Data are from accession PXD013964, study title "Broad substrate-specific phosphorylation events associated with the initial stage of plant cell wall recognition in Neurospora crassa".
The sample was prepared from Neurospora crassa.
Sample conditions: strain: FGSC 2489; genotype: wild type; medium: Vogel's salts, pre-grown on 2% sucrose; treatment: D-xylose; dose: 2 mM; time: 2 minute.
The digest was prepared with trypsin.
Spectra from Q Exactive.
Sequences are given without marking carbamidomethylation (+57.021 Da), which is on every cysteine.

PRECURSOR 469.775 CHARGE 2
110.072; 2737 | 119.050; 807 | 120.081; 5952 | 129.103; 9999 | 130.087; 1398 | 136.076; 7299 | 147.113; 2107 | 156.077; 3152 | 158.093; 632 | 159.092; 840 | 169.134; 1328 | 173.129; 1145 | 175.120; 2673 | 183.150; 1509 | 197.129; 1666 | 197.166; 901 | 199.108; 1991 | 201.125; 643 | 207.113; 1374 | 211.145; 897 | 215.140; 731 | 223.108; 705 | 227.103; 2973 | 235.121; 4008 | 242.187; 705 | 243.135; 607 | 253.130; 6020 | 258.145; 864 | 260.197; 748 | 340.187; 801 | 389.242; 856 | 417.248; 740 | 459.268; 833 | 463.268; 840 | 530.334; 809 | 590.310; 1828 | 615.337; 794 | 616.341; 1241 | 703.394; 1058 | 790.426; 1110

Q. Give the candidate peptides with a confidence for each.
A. KLSFPLPH (near certain, 98%)

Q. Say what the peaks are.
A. 156.077 [y1], 253.130 [y2], 463.268 [y4], 242.187 [b2], 235.121 [y2-H2O], 340.187 [y6-H2O^2+], 459.268 [b4-NH3], 110.072 [Imm-H], 120.081 [Imm-F]

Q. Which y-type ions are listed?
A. y1, y2 and y4.